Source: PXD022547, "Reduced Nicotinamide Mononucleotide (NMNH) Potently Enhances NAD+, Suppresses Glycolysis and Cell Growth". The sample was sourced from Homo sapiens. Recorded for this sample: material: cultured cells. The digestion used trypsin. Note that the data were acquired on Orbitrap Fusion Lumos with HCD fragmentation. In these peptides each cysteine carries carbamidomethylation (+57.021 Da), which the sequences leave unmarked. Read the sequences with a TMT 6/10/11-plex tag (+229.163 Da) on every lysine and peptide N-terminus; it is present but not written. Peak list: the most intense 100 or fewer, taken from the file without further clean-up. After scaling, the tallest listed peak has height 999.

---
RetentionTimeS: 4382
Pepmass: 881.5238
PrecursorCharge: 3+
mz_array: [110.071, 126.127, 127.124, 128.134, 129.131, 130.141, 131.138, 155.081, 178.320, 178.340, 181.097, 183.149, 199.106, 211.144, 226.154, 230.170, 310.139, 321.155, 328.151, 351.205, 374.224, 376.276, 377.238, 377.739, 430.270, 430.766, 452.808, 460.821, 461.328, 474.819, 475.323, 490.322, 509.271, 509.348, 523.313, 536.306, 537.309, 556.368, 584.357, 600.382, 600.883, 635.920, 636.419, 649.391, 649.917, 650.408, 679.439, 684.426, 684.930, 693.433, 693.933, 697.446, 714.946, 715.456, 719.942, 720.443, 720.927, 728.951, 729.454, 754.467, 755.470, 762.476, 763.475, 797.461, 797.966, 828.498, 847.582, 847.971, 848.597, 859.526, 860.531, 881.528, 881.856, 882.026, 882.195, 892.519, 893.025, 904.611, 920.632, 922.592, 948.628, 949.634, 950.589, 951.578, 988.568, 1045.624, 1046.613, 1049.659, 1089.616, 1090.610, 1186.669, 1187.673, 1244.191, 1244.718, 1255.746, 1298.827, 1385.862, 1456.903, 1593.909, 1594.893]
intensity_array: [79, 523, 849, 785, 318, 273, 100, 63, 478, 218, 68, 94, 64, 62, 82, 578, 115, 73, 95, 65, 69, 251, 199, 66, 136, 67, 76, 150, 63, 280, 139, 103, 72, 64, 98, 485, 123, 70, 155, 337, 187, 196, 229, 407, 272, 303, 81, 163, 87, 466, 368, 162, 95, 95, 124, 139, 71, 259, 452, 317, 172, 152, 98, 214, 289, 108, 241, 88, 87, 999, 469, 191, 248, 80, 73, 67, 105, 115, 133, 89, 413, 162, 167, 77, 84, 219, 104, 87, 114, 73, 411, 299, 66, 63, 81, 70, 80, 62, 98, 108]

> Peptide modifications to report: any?
The answer is no.

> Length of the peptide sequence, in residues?
Residue count: 18.

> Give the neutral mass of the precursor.
Neutral mass = 3 × (m/z − 1.00728) = 2641.550 Da.

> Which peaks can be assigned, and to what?
y1 at 376.276, y2 at 536.306, y3 at 649.391, y4 at 762.476, y5 at 859.526, y5++ at 430.270, y6 at 988.568, y7 at 1089.616, y8 at 1186.669, y14++ at 847.971, b1 at 377.238, b2 at 490.322, b3 at 847.582, b4 at 948.628, b4++ at 474.819, b7++ at 600.382, b8 at 1298.827, b8++ at 649.917, b9 at 1385.862, b9++ at 693.433, b10 at 1456.903, b10++ at 728.951, b13++ at 892.519, b9-H2O++ at 684.426, b10-H2O++ at 719.942, b10-NH3++ at 720.443, b16-NH3++ at 1045.624, a4 at 920.632, p+++ at 881.528, internal PG at 155.081, internal TP-H2O at 181.097, internal PL-CO at 183.149, internal TP at 199.106, internal PL at 211.144, internal PTE-H2O at 310.139, internal PTE at 328.151, internal PPGV at 351.205, internal PPGVSA at 509.271, internal KTP at 556.368, tag ion at 230.170, reporter at 126.127, reporter at 127.124, reporter at 128.134, reporter at 129.131, reporter at 130.141, reporter at 131.138, b4++ isotope at 475.323, y2 isotope at 537.309, b7++ isotope at 600.883, b9-H2O++ isotope at 684.930, b9++ isotope at 693.933, b10++ isotope at 729.454, y4 isotope at 763.475, y5 isotope at 860.531, p+++ isotope at 881.856, p+++ 2nd isotope at 882.195, b13++ isotope at 893.025, b4 isotope at 949.634, y7 isotope at 1090.610, y8 isotope at 1187.673

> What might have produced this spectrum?
- FIKTPPGVSAPTEPLLCK	99%

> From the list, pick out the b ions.
b1, b2, b3, b4, b7, b8, b9, b10 and b13.

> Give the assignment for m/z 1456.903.
That's b10 at m/z 1456.903, in other words the first 10 residues (FIKTPPGVSA), charge 1+.